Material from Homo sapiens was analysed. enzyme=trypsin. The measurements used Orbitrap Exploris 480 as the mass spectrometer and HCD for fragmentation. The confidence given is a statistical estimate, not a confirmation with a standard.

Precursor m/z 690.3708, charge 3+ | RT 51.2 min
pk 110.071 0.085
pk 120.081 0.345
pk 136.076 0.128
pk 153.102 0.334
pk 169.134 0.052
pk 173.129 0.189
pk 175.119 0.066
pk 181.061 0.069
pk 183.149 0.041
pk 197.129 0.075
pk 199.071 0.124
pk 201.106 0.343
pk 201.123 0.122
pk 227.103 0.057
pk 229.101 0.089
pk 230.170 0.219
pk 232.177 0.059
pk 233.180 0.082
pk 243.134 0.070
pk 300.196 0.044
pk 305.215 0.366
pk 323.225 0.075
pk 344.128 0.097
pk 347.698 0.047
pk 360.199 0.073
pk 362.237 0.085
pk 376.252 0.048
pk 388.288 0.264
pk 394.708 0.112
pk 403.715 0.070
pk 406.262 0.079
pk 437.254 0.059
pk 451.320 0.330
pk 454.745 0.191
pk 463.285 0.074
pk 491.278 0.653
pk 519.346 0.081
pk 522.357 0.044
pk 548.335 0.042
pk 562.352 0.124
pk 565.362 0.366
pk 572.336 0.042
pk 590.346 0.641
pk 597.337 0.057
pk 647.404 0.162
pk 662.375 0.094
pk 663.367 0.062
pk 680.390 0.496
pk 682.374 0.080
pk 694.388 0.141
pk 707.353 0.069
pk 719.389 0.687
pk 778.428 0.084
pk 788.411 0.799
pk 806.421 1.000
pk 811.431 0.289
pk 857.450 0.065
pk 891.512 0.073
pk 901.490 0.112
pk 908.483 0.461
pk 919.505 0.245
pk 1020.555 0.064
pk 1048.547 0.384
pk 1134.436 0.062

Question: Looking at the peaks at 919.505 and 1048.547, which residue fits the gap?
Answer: The separation is 129.042, consistent with glutamate (E) at residue mass 129.043.

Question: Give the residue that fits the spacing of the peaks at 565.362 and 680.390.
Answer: Difference 115.028, in line with aspartate (D) (residue mass 115.027).

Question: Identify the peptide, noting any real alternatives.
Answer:
  [+304.2071]-GEVESIELPMDNK[+304.2071], 99%

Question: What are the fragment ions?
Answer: 451.320 -> y1; 565.362 -> y2; 680.390 -> y3; 811.431 -> y4; 908.483 -> y5; 454.745 -> y5(2+); 362.237 -> b1; 491.278 -> b2; 590.346 -> b3; 719.389 -> b4; 806.421 -> b5; 919.505 -> b6; 1048.547 -> b7; 548.335 -> y2-NH3; 662.375 -> y3-H2O; 663.367 -> y3-NH3; 572.336 -> b3-H2O; 788.411 -> b5-H2O; 901.490 -> b6-H2O; 463.285 -> a2; 562.352 -> a3; 778.428 -> a5; 891.512 -> a6; 1020.555 -> a7; 173.129 -> internal SI-CO; 201.106 -> internal PM-CO; 201.123 -> internal SI; 229.101 -> internal PM; 243.134 -> internal IE; 344.128 -> internal PMD; 305.215 -> intact tag

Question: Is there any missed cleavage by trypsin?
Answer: No site was missed.